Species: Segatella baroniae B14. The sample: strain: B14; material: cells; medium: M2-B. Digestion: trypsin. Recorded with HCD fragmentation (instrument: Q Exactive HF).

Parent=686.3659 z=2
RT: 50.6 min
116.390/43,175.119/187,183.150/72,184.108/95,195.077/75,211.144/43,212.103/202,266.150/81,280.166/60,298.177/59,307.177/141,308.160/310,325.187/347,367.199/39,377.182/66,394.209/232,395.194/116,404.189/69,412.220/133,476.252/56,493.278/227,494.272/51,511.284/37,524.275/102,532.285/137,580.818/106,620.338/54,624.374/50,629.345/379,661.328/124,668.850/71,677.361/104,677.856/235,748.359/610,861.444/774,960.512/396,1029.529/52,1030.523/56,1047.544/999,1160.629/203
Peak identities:
- 175.119: y1
- 183.150: int PL-CO
- 184.108: a2
- 195.077: b2-NH3
- 211.144: int PL
- 212.103: b2
- 280.166: int PLS-H2O
- 298.177: int PLS
- 307.177: b3-H2O
- 308.160: b3-NH3
- 325.187: b3
- 394.209: b4-H2O
- 395.194: b4-NH3
- 404.189: y3
- 412.220: b4
- 493.278: b5-H2O
- 511.284: b5
- 524.275: y9++
- 532.285: y4
- 580.818: y10++
- 620.338: y11-H2O++
- 624.374: b6
- 629.345: y11++
- 661.328: y5
- 677.361: prec-H2O++
- 677.856: prec-NH3++
- 748.359: y6
- 861.444: y7
- 960.512: y8
- 1029.529: y9-H2O
- 1030.523: y9-NH3
- 1047.544: y9
- 1160.629: y10
Rank 1: NPLSVLSEKNDR
Estimated probability: 0.99
Alternatives: none in contention
Modifications: none | Molecular formula: C57H98N18O21 | Mass error: +1.4 ppm | Protein: Outer membrane protein (PBR_0332, D8DXY3) | Species: Segatella baroniae